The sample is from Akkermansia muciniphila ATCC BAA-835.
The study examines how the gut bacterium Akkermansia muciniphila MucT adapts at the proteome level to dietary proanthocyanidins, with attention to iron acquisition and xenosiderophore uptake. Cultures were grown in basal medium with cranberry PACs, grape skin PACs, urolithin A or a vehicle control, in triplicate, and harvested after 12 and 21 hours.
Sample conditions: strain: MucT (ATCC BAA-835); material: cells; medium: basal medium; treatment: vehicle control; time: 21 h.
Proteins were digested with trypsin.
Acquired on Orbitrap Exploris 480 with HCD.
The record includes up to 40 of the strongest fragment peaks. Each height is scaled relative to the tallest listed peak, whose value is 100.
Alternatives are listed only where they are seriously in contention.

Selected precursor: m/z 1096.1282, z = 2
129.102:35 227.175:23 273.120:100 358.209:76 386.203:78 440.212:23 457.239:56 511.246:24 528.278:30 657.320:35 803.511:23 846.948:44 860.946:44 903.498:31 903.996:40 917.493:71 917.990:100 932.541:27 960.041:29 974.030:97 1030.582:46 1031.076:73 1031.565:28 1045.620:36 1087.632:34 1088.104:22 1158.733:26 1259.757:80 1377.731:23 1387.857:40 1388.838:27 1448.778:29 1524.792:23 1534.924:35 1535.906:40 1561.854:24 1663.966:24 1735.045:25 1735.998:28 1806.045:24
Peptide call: ASNIAAEFKTLLENPVLLLL, carrying a sodium ion in place of a proton (+21.982 Da) at an undetermined site - 0.90
From protein: Biotin/lipoyl attachment domain-containing protein (Amuc_0947, B2UQP4)
Residues: 327-346
Annotated peaks:
ion	m/z
b3	273.12
b17++ M+1	917.99
b18++	974.03
y11	1259.76
b4	386.20
a4	358.21
b19++ M+1	1031.08
b17++	917.49
b5	457.24
b19++	1030.58
b16++	860.95
y12	1387.86
y9	1045.62
y13	1534.92
b7	657.32
b6	528.28
y8	932.54
y16	1806.05
y14	1663.97
b6-NH3	511.25
y2-H2O	227.18
b5-NH3	440.21